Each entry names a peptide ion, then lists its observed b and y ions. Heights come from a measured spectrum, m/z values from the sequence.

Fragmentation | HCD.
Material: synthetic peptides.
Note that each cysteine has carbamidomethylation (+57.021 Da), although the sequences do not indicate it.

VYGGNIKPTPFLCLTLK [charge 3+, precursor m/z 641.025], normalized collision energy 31
147.113 / 85 y1
260.197 / 51 y2
361.245 / 52 y3
377.182 / 30 b4
474.329 / 37 y4
496.286 / 170 y8^2+
514.282 / 20 b10^2+
595.336 / 18 y10^2+
604.309 / 41 b6
634.359 / 141 y5
659.384 / 123 y11^2+
747.443 / 123 y6
772.947 / 421 y13^2+
831.440 / 69 b15^2+
894.512 / 88 y7
911.500 / 999 y16^2+
930.504 / 60 b9
991.565 / 198 y8
1092.612 / 23 y9
1189.665 / 334 y10
1317.760 / 22 y11

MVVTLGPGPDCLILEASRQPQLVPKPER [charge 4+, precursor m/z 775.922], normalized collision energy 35
175.119 / 354 y1
231.116 / 790 b2
304.162 / 38 y2
313.685 / 62 y5^2+
330.185 / 167 b3
401.214 / 208 y3
431.232 / 123 b4
532.317 / 43 y9^2+
544.316 / 36 b5
583.332 / 35 y15^3+
626.362 / 636 y5
674.396 / 31 y11^2+
717.912 / 114 y12^2+
725.430 / 116 y6
753.431 / 360 y13^2+
782.758 / 36 y20^3+
817.952 / 480 y14^2+
834.116 / 323 y22^3+
838.515 / 71 y7
853.123 / 130 y23^3+
874.494 / 999 y15^2+
931.036 / 643 y16^2+
987.578 / 332 y17^2+
1063.626 / 175 y9
1067.594 / 362 y18^2+
1125.107 / 152 y19^2+
1173.634 / 188 y20^2+
1191.684 / 83 y10
1202.144 / 465 y21^2+
1250.671 / 73 y22^2+
1279.181 / 68 y23^2+

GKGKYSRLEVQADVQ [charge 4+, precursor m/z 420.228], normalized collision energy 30
147.076 / 808 y1
186.124 / 233 b2
243.145 / 21 b3
246.145 / 59 y2
311.171 / 14 b6^2+
340.526 / 46 b9^3+
371.240 / 62 b4
373.549 / 58 b10^3+
389.222 / 12 b7^2+
416.235 / 241 b11^3+
439.914 / 20 b12^3+
445.764 / 23 b8^2+
478.256 / 31 b13^3+
510.285 / 345 b9^2+
511.279 / 48 b14^3+
529.285 / 18 y9^2+
534.303 / 35 b5
559.819 / 653 b10^2+
623.849 / 732 b11^2+
659.367 / 345 b12^2+
716.881 / 999 b13^2+
718.381 / 53 y12^2+
766.415 / 22 b14^2+
777.437 / 19 b7
1019.563 / 55 b9
1118.632 / 44 b10

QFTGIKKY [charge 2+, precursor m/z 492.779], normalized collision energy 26
182.081 / 467 y1
276.134 / 377 b2
310.176 / 399 y2
355.216 / 193 y6^2+
377.182 / 83 b3
402.242 / 137 b7^2+
428.750 / 57 y7^2+
438.271 / 285 y3
547.287 / 67 b5
608.377 / 296 y5
709.424 / 999 y6
856.493 / 173 y7

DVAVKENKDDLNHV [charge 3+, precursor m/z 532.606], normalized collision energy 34
118.086 / 70 y1
215.103 / 999 b2
255.145 / 562 y2
257.155 / 3 b5^2+
286.140 / 469 b3
299.153 / 4 y5^2+
369.188 / 142 y3
385.208 / 63 b4
420.714 / 33 y7^2+
442.745 / 12 b8^2+
477.736 / 47 y8^2+
482.272 / 103 y4
557.772 / 27 b10^2+
597.299 / 238 y5
606.304 / 461 y10^2+
655.839 / 180 y11^2+
671.336 / 14 b12^2+
691.357 / 582 y12^2+
712.326 / 153 y6
739.865 / 23 b13^2+
740.891 / 9 y13^2+
756.389 / 10 b7
840.421 / 35 y7
954.464 / 67 y8
1083.506 / 58 y9
1211.601 / 3 y10

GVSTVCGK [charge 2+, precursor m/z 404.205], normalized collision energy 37
147.113 / 499 y1
157.097 / 277 b2
204.134 / 381 y2
364.165 / 999 y3
463.233 / 257 y4
564.281 / 95 y5
651.313 / 164 y6

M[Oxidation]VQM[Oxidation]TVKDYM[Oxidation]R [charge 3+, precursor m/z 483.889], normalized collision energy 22
175.119 / 27 y1
247.111 / 146 b2
364.673 / 93 y5^2+
375.170 / 36 b3
414.208 / 47 y6^2+
425.712 / 16 b7^2+
464.731 / 56 y7^2+
485.218 / 50 y3
538.249 / 209 y8^2+
600.245 / 58 y4
602.278 / 999 y9^2+
651.813 / 267 y10^2+
728.340 / 19 y5

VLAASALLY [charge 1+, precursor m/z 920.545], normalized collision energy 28
182.081 / 5 y1
213.160 / 61 b2
284.197 / 155 b3
295.165 / 63 y2
355.234 / 132 b4
408.249 / 17 y3
442.266 / 210 b5
479.286 / 9 y4
513.303 / 999 b6
566.318 / 16 y5
626.387 / 873 b7
637.356 / 11 y6
708.393 / 8 y7
739.471 / 164 b8

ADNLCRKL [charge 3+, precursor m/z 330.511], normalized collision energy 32
132.102 / 85 y1
187.071 / 66 b2
260.197 / 84 y2
288.668 / 113 y4^2+
301.114 / 24 b3
345.210 / 130 y5^2+
402.231 / 53 y6^2+
416.298 / 151 y3
459.745 / 38 y7^2+
576.329 / 999 y4
689.413 / 483 y5
803.456 / 18 y6

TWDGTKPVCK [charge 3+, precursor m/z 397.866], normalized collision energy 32
147.113 / 481 y1
252.136 / 179 y4^2+
288.134 / 132 b2
307.143 / 805 y2
316.183 / 41 y5^2+
395.218 / 199 y7^2+
406.212 / 251 y3
452.731 / 247 y8^2+
503.265 / 999 y4
545.771 / 55 y9^2+
631.360 / 133 y5
789.429 / 91 y7
904.456 / 69 y8

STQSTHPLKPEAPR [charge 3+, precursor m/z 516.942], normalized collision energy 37
175.119 / 103 y1
189.087 / 139 b2
272.172 / 70 y2
285.156 / 197 y5^2+
317.146 / 38 b3
343.209 / 215 y3
349.203 / 59 y6^2+
454.272 / 139 y8^2+
472.251 / 119 y4
522.801 / 76 y9^2+
569.304 / 832 y5
573.325 / 31 y10^2+
616.841 / 143 y11^2+
680.870 / 54 y12^2+
697.399 / 148 y6
810.483 / 99 y7
907.536 / 999 y8

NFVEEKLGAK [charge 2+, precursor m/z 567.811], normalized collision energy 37
147.113 / 199 y1
218.150 / 68 y2
262.119 / 657 b2
275.171 / 323 y3
323.200 / 15 y6^2+
361.187 / 279 b3
387.721 / 30 y7^2+
388.255 / 478 y4
437.256 / 120 y8^2+
490.230 / 15 b4
510.790 / 72 y9^2+
516.350 / 266 y5
645.393 / 392 y6
774.436 / 999 y7
860.451 / 13 b7
873.504 / 906 y8
1020.572 / 41 y9

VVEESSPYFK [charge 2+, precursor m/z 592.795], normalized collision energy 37
147.113 / 162 y1
199.144 / 555 b2
294.181 / 500 y2
328.187 / 40 b3
457.245 / 133 y3
554.297 / 999 y4
641.329 / 173 y5
728.361 / 358 y6
857.404 / 273 y7
986.447 / 652 y8
1085.515 / 112 y9